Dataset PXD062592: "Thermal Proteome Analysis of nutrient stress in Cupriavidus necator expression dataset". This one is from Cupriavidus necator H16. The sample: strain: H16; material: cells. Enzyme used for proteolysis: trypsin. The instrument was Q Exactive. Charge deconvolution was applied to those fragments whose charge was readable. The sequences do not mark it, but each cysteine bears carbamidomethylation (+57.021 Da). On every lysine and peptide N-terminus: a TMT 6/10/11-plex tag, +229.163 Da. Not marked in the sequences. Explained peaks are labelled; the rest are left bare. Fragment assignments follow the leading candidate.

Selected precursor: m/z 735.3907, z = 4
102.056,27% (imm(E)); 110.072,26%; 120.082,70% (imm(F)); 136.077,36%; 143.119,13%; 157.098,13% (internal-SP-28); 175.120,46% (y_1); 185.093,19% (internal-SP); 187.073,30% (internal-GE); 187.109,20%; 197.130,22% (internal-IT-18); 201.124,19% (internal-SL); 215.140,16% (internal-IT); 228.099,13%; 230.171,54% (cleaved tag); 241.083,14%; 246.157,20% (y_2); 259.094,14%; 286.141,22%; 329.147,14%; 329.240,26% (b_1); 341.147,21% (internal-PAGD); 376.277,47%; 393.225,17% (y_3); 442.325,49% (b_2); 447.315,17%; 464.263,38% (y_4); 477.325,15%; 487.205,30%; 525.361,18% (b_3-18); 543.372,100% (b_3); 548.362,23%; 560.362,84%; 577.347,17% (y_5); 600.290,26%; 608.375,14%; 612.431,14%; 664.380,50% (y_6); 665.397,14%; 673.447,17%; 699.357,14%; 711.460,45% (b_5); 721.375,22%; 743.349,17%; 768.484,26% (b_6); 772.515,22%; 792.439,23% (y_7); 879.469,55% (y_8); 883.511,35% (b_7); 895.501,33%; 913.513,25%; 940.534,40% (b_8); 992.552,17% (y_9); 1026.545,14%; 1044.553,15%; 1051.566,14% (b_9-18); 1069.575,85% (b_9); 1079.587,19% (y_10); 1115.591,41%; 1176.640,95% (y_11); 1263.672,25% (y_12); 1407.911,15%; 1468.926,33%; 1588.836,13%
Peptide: VITPAGDGEITSGTFSPSLSQSIAFAR - confident
Share of listed intensity explained: 61%; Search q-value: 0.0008; Organism: Cupriavidus necator; Measured neutral mass: 2937.534 Da